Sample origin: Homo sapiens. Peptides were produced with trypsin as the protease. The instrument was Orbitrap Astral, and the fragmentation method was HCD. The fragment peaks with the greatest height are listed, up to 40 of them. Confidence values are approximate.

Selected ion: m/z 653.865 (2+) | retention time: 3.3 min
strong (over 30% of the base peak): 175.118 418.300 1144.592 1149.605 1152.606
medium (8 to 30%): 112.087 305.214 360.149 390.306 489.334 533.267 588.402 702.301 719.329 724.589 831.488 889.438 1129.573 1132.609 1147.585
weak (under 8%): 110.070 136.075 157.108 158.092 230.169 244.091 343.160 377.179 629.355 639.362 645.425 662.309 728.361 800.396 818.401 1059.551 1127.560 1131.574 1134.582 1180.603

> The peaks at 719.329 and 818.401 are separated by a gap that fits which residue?
The two peaks differ by 99.072; this matches valine (V), residue mass 99.068.

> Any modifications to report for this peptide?
Yes. Modification entry: a TMTpro tag on the N-terminus.

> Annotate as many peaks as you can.
* 175.118 = y(1) +R
* 377.179 = y(3) +SD
* 533.267 = y(5) +GV
* 662.309 = y(6) +E
* 719.329 = y(7) +G
* 818.401 = y(8) +V
* 889.438 = y(9) +A
* 418.300 = b(1) +(+304.21)-I
* 489.334 = b(2) +A
* 588.402 = b(3) +V
* 645.425 = b(4) +G
* 831.488 = b(6) +EG
* 1132.609 = b(9) +VSD
* 157.108 = y(1)-H2O
* 158.092 = y(1)-NH3
* 360.149 = y(3)-NH3
* 702.301 = y(7)-NH3
* 800.396 = y(8)-H2O
* 390.306 = a(1)
* 244.091 = internal GEG
* 343.160 = internal VGEG
* 112.087 = imm R-NH3
* 305.214 = tag ion

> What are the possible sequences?
(+304.21)-IAVGEGVSDR
Certainty: 0.99
Competing matches: -

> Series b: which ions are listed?
b1, b2, b3, b4, b6 and b9.

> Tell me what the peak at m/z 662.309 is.
What appears at m/z 662.309 is y(6), namely the last 6 residues (EGVSDR), charge 1+.

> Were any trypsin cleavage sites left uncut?
No missed cleavages.